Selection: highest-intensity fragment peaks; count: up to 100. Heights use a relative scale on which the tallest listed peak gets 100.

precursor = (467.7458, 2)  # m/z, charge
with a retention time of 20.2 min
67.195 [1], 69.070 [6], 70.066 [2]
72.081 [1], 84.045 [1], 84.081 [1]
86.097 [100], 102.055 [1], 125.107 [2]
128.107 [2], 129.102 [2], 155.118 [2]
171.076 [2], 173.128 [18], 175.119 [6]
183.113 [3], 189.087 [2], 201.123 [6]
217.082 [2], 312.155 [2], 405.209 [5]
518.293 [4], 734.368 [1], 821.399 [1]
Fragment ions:
- 175.119: y(1) +R
- 405.209: y(3) +TE
- 518.293: y(4) +L
- 734.368: y(6) +SE
- 821.399: y(7) +S
- 201.123: b(2) +IS
- 183.113: b(2)-H2O
- 173.128: a(2)
- 189.087: internal-SE-CO
- 217.082: internal-SE
- 84.045: E-H2O immonium
- 86.097: L/I immonium
- 102.055: E immonium
Peptide: ISSELTER
How sure: 99%
Modified residues: none
Molecular formula: C38H67N11O16
Calculated mass: 933.4767 Da
Mass error: +0.3 ppm
Cleavages seen: 5 of 7
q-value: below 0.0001
Source protein: 2-oxoglutarate dehydrogenase E1 component (sucA, A0A0B6AC52)
Neutral mass: 933.477 Da
Order not fixed by the main ion series: S3-E4, T6-E7

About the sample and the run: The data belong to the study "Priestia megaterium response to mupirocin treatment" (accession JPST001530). organism=Priestia megaterium NBRC 15308 = ATCC 14581. The sample: strain: NBRC 15308 (ATCC 14581). Cleavage enzyme: trypsin. The instrument was Q Exactive.